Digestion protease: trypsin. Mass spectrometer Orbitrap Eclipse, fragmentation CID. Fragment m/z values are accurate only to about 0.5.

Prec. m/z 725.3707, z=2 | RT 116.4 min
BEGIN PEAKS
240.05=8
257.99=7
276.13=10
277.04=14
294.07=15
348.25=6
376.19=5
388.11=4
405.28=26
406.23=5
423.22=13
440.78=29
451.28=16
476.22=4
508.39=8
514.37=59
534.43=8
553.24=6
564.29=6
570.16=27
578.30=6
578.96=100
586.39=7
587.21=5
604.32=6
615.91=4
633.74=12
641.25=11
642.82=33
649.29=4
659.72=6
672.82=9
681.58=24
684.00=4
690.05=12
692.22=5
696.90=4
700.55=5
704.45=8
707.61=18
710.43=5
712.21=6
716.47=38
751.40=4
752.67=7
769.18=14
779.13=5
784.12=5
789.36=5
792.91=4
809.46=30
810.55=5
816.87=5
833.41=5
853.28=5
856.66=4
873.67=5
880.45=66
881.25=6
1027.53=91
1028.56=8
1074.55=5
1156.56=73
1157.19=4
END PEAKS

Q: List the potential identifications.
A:
1) (tmtpro)-AGTFQAFEQF, almost certain, 99%

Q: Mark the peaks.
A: 294.07 y2 | 423.22 y3 | 570.16 y4 | 641.25 y5 | 769.18 y6 | 1074.55 y9 | 376.19 b1 | 534.43 b3 | 809.46 b5 | 880.45 b6 | 1027.53 b7 | 1156.56 b8 | 276.13 y2-H2O | 277.04 y2-NH3 | 553.24 y4-NH3 | 751.40 y6-H2O | 348.25 a1 | 405.28 a2 | 716.47 precursor-H2O++ | 810.55 b5 M+1 | 1028.56 b7 M+1

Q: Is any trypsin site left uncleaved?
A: Zero.

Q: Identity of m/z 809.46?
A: m/z 809.46 is assigned as b5, that is, the first 5 residues (AGTFQ), charge 1+.